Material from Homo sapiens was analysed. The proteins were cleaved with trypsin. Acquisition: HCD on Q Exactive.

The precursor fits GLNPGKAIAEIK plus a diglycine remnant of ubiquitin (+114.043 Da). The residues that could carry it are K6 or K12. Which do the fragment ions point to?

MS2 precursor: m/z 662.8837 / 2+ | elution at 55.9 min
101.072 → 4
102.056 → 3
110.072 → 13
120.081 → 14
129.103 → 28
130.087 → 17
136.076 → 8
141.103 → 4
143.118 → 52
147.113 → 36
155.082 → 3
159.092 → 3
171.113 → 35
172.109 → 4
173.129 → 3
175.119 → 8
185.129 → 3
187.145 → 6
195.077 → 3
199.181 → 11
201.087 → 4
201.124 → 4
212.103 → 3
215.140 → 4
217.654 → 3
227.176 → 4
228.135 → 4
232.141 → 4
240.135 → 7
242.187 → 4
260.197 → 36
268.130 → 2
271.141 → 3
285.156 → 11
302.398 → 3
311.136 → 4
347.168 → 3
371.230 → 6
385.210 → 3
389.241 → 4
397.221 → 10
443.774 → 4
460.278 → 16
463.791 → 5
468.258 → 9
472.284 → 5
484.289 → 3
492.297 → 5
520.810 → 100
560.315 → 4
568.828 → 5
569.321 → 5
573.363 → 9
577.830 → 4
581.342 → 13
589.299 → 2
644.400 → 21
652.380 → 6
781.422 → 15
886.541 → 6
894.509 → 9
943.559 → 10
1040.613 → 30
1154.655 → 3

The site turns out to be K6: GLNPGK(+114.04)AIAEIK. What is seen for y1 at 147.113, y2 at 260.197 and y6 at 644.400 fits K6 and does not fit K12.

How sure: 99%
Matched peaks: 520.81 [y9(2+)], 143.12 [a2], 260.20 [y2], 147.11 [y1], 171.11 [b2], 1040.61 [y9], 129.10 [y1-H2O], 644.40 [y6], 130.09 [y1-NH3], 460.28 [y4], 581.34 [internal PGK(+114.04)AI], 285.16 [b3], 943.56 [y8], 397.22 [internal PGK(+114.04)], 468.26 [internal PGK(+114.04)A], 573.36 [y5], 652.38 [internal PGK(+114.04)AIA], 886.54 [y7], 371.23 [y3-H2O], 472.28 [y8(2+)], 568.83 [y10-H2O(2+)], 569.32 [y10-NH3(2+)], 389.24 [y3], 577.83 [y10(2+)], 443.77 [y7(2+)], 228.14 [internal LN], 242.19 [y2-H2O], 201.09 [internal AE], 102.06 [immonium E], 385.21 [internal AIAE], 185.13 [internal AI], 212.10 [internal NP], 155.08 [internal PG], 484.29 [internal GK(+114.04)AI], 1154.66 [y10], 268.13 [b3-NH3]